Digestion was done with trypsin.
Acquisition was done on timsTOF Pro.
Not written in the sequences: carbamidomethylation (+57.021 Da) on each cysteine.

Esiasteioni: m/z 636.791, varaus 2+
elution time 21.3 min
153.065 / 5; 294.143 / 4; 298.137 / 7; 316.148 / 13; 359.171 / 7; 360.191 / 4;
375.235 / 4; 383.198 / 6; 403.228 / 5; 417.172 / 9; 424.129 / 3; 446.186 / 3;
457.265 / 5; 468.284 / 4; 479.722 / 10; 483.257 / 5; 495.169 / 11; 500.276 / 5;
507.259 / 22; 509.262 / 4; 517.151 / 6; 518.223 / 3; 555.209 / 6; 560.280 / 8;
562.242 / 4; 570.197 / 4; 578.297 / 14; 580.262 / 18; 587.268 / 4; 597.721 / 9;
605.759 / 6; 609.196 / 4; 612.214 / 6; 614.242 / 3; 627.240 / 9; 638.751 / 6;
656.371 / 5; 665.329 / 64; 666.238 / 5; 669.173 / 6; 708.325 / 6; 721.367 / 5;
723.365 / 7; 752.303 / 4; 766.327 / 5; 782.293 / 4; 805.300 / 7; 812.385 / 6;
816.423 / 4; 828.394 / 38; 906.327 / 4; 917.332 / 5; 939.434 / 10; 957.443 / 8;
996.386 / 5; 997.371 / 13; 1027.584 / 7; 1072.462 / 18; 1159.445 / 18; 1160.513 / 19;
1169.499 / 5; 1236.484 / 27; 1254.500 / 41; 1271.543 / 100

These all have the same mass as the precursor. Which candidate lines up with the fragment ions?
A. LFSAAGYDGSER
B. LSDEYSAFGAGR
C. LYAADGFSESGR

The answer is LSDEYSAFGAGR, option B.

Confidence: 99%
Matched peaks:
- y4, 360.19
- y5 +F, 507.26
- y6 +A, 578.30
- y7 +S, 665.33
- y8 +Y, 828.39
- y9 +E, 957.44
- y10 +D, 1072.46
- y11++ +S, 580.26
- b3 +LSD, 316.15
- b7, 766.33
- y9-H2O, 939.43
- b3-H2O, 298.14
- internal-SDEY, 495.17